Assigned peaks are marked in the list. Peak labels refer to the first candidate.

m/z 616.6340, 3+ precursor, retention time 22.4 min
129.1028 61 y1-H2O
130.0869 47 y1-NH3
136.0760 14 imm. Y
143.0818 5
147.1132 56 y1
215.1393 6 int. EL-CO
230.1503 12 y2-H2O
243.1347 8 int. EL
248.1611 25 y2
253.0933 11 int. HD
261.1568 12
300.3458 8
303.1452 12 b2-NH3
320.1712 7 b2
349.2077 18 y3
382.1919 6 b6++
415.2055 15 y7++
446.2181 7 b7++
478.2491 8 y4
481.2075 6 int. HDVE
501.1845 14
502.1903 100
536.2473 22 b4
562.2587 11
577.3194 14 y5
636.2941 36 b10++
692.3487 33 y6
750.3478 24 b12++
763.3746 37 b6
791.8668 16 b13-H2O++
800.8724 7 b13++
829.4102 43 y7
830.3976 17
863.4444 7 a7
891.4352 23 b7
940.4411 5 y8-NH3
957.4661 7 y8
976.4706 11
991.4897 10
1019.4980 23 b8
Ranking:
- YRSELNQQHDVETTK (prob. 0.99)
Modifications: none
Chemical formula: C77H122N24O29
Cleavages seen: 11 of 14
Source protein: 40S ribosomal protein S6 (PF3D7_1342000, Q8IDR9)
Location: 215-229
Organism: Plasmodium falciparum
Precursor neutral mass: 1846.880 Da

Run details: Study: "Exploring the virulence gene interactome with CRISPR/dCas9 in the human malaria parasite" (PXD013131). The material is from Plasmodium falciparum 3D7. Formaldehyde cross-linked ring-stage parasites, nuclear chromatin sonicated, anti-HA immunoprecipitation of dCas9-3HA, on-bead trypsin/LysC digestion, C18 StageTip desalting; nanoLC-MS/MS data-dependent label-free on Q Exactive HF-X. Experimental condition: strain: 3D7. Peptides were produced with trypsin as the protease. For these measurements the instrument was Q Exactive HF-X and fragmentation was done by HCD.